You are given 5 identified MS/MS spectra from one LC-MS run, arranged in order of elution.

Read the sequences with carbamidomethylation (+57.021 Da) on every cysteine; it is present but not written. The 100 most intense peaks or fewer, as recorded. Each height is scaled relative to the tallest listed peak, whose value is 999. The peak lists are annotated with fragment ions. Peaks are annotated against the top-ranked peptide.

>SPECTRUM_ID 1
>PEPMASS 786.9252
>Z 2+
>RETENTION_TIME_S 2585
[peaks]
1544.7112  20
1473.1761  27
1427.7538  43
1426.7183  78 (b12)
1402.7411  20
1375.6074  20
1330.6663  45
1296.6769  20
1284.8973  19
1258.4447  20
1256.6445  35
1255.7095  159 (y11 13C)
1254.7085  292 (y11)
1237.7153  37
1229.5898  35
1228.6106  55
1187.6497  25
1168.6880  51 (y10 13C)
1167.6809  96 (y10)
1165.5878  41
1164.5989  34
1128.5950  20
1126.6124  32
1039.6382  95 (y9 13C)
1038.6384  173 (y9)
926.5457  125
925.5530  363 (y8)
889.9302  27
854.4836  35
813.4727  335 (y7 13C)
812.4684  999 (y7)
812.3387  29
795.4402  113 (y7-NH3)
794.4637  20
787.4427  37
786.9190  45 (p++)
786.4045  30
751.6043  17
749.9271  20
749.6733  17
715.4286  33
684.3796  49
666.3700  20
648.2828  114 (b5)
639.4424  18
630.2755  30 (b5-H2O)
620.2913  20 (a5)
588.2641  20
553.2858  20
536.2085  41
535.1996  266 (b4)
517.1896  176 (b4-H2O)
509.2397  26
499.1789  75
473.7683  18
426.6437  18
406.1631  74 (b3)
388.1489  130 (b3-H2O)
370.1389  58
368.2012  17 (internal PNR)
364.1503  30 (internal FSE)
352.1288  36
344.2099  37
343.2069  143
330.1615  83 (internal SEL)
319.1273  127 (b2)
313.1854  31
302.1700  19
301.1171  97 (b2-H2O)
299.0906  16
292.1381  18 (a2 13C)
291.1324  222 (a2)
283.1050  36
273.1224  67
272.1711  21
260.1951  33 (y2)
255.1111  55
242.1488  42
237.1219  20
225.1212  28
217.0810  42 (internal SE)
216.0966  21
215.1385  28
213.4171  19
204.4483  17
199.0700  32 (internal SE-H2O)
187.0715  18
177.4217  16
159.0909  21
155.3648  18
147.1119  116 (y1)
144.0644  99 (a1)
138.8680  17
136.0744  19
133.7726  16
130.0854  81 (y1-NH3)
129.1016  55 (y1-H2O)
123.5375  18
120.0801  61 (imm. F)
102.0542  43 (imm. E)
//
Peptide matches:
- (ac)-EFSELLPNRQGLK | very high
Monoisotopic mass: 1571.8308 Da
Protein: Thyroglobulin (TG, P01266)
Species: Homo sapiens

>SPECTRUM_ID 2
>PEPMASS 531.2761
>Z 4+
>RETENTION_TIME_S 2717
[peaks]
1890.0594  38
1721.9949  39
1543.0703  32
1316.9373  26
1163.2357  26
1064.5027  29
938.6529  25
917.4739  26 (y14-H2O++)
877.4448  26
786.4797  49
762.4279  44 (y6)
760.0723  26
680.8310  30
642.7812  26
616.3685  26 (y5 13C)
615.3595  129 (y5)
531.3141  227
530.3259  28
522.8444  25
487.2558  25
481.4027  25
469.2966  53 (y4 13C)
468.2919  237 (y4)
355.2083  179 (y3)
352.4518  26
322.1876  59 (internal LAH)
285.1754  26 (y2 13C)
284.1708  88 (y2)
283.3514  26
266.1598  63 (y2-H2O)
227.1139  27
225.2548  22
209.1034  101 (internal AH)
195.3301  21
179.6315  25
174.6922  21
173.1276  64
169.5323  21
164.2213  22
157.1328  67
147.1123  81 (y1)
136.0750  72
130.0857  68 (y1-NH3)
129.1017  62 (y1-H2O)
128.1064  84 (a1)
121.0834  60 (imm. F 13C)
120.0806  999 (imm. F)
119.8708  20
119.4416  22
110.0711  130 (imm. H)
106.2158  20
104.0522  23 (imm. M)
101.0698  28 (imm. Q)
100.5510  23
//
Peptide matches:
- (ac)-LDFRRQQMQDFFLAHK | high
Monoisotopic mass: 2121.0578 Da
Protein: Serrate RNA effector molecule homolog (SRRT, Q9BXP5)
Species: Homo sapiens

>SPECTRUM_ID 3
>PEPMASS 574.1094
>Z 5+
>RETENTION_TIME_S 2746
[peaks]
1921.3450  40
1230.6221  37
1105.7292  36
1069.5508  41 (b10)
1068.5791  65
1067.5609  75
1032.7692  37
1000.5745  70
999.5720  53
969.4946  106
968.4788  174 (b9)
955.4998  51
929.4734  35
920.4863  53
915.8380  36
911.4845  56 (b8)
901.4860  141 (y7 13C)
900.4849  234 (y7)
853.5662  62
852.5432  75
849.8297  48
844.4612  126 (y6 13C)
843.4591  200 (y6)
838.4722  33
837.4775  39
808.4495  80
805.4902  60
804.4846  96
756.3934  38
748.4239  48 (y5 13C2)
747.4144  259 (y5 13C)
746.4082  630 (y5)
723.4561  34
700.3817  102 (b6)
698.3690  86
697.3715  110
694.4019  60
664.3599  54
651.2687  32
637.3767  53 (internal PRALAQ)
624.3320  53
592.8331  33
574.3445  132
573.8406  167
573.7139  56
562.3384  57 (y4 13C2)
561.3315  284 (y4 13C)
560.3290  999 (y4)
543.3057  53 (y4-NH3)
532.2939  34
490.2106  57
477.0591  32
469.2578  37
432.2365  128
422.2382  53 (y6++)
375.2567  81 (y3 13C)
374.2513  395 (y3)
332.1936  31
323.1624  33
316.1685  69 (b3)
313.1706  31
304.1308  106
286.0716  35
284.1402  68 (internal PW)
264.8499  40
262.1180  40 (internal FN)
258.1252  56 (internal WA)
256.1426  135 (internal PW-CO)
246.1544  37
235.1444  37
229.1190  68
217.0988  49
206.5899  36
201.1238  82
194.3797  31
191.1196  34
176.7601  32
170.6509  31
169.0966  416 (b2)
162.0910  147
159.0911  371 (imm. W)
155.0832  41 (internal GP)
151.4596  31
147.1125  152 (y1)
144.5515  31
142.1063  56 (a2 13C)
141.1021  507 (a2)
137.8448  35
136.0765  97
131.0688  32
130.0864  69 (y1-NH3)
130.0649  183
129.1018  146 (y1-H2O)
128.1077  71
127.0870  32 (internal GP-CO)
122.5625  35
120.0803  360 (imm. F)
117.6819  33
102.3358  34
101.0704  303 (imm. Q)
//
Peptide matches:
- PAFLRDPNGTFNPRALAQGPWWARK | very high
Monoisotopic mass: 2865.4939 Da
Protein: 1-phosphatidylinositol 4,5-bisphosphate phosphodiesterase delta-1 (PLCD1, P51178)
Species: Homo sapiens

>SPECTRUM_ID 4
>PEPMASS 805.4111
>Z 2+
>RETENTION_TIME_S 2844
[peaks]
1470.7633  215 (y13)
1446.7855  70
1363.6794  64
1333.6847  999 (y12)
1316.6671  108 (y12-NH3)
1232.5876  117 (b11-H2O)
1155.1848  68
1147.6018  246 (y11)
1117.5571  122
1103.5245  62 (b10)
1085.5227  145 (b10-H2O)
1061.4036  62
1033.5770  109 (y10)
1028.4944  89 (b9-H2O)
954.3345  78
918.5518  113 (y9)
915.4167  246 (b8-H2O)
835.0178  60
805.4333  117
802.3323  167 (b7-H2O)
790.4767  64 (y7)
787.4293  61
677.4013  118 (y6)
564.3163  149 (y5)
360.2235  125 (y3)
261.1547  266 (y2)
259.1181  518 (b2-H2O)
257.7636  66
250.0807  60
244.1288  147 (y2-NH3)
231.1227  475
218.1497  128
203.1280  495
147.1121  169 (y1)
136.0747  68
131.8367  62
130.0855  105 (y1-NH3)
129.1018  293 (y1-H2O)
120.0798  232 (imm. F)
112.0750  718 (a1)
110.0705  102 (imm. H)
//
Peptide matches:
- (ac)-PHWNDGAILGFVNK | very high
Monoisotopic mass: 1608.8049 Da

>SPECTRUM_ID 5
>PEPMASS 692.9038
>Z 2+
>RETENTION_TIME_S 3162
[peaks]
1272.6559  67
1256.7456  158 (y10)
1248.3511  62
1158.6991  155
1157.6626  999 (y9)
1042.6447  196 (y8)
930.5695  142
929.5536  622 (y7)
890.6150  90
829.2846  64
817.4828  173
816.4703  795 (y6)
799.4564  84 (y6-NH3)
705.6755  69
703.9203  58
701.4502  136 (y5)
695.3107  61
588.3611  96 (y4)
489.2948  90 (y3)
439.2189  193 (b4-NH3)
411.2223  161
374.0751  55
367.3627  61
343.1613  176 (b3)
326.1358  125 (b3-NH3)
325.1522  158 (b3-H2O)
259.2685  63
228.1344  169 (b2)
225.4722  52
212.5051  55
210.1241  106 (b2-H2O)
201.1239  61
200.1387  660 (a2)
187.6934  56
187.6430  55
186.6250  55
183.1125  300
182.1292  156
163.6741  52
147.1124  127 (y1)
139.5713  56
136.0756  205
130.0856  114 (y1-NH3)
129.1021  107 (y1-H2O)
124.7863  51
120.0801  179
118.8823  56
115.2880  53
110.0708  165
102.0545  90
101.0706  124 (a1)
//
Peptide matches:
- QVDLIDLVRWK | very high
Monoisotopic mass: 1383.7874 Da
Protein: General transcription factor 3C polypeptide 4 (GTF3C4, Q9UKN8)
Species: Homo sapiens

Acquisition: The analysed material came from Homo sapiens. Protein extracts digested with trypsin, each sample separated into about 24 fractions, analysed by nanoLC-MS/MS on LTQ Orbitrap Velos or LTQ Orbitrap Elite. The sample was digested using trypsin. Peptides were fragmented with HCD.